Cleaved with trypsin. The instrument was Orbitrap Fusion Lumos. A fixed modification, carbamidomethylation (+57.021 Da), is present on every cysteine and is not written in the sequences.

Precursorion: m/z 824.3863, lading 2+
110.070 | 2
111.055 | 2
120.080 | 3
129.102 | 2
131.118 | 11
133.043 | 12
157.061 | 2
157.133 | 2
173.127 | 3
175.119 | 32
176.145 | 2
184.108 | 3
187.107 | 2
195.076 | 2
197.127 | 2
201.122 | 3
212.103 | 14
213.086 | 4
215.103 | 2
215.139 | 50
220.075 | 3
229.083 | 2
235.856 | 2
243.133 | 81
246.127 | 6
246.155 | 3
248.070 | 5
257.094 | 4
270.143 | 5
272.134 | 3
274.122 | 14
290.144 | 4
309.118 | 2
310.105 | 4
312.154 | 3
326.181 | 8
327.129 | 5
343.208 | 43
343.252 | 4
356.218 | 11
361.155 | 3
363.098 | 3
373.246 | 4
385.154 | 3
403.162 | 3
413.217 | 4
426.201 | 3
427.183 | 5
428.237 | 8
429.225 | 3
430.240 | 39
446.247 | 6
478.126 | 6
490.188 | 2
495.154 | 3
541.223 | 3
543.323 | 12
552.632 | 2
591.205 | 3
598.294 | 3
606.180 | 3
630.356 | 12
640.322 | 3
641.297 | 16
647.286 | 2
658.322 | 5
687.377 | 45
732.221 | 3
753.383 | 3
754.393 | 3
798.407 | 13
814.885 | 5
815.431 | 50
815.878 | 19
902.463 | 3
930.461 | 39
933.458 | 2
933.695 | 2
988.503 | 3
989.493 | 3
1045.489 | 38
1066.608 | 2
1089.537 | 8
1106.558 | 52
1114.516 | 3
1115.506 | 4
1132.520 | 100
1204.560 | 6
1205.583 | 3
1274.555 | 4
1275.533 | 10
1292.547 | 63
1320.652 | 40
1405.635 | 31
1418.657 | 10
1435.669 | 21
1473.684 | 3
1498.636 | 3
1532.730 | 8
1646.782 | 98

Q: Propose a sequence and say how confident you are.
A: LELCSDDQGSLSPAR
Assignment confidence: 0.99

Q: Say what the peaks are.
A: y1 175.119; y2 246.155; y3 343.208; y4 430.240; y5 543.323; y6 630.356; y7 687.377; y8 815.431; y9 930.461; y10 1045.489; y11 1132.520; y12 1292.547; y13 1405.635; b2 243.133; b3 356.218; y3-17 326.181; y4-17 413.217; y8-17 798.407; y11-18 1114.516; y12-17 1275.533; a2 215.139; precursor-17^2 815.878; SL-28 internal 173.127; SL internal 201.122; CS-28 internal 220.075; LC-28 internal 246.127; CS internal 248.070; LC internal 274.122; LCS internal 361.155; CSD internal 363.098; ELC-18 internal 385.154; ELC internal 403.162; CSDD internal 478.126; imm C(cam) 133.043

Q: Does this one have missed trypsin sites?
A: Zero.

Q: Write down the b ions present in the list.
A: b2 and b3.